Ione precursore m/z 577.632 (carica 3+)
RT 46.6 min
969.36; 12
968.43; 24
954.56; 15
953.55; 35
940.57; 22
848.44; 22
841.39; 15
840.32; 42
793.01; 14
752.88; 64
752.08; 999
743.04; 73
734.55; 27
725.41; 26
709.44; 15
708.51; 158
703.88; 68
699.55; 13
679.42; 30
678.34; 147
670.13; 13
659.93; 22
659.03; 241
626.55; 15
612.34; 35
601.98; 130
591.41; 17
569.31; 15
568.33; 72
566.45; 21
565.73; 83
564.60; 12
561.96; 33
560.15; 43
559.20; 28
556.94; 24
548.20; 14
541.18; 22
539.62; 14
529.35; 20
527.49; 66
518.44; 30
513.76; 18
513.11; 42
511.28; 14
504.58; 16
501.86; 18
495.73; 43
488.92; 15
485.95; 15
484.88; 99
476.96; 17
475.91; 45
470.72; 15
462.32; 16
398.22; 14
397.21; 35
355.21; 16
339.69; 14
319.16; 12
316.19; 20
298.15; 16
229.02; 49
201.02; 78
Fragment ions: y6 at 678.34, y8 at 848.44, y11^2+ at 601.98, y12^2+ at 659.03, y13^2+ at 708.51, y14^2+ at 752.08, b2 at 229.02, b9 at 940.57, b10^2+ at 527.49, b4-18 at 397.21, y6 isotope at 679.42
Best hit: DLSVNPEKGLSESEVK (secure)
PTMs: none
Elemental formula: C73H123N19O29
Theoretical neutral mass: 1729.8734 Da
Explained intensity: 56%

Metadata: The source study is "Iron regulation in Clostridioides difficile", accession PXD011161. Species sampled: Clostridioides difficile 050-P50-2011. The enzyme used for digestion was trypsin. The instrument in this experiment was LTQ Orbitrap Elite; ions were fragmented by CID. Fragment m/z values are accurate only to about 0.5.